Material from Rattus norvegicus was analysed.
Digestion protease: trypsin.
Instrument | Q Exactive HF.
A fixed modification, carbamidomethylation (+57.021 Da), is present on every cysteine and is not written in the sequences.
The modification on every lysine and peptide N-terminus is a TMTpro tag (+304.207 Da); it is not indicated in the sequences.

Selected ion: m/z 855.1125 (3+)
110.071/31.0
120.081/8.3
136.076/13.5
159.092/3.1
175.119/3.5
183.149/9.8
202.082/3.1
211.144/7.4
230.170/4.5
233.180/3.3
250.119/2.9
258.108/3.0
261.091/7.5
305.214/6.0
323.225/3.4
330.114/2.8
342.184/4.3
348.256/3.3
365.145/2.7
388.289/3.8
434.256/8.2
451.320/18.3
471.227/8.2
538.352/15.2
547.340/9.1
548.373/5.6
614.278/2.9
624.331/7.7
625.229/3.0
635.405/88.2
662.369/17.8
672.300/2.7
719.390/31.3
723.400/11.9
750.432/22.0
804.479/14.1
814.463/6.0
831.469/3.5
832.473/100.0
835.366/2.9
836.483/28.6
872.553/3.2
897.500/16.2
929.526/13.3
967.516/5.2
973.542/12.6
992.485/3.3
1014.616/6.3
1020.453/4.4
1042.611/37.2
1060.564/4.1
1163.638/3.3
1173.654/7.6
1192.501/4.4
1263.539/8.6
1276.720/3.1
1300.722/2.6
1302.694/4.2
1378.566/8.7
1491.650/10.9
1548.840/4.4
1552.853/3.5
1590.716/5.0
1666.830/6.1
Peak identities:
- 451.320: y1 +K
- 538.352: y2 +S
- 635.405: y3 +P
- 750.432: y4 +D
- 897.500: y5 +F
- 1060.564: y6 +Y
- 434.256: b1 +E
- 547.340: b2 +L
- 662.369: b3 +N[Deamidated]
- 719.390: b4 +G
- 832.473: b5 +L
- 929.526: b6 +P
- 1042.611: b7 +I
- 1173.654: b8 +M
- 1302.694: b9 +E
- 1666.830: b12 +SNY
- 814.463: b5-18
- 804.479: a5
- 1014.616: a7
- 183.149: int. LP-28
- 202.082: int. SN
- 211.144: int. LP
- 261.091: int. ME
- 342.184: int. PIM
- 365.145: int. SNY
- 471.227: int. PIME
- 672.300: int. PIMESN
- 120.081: imm. F
- 136.076: imm. Y
- 305.214: whole tag
Best match: ELN[Deamidated]GLPIMESNYFDPSK, 99%
PTMs: deamidation on N3
Chemical formula: C103[13C]14H181N21[15N]4O36S
Monoisotopic mass: 2562.3173 Da
Error: -0.6 ppm
Species: Rattus norvegicus
Neutral mass: 2562.316 Da
Order not shown by the fragments: S10-N11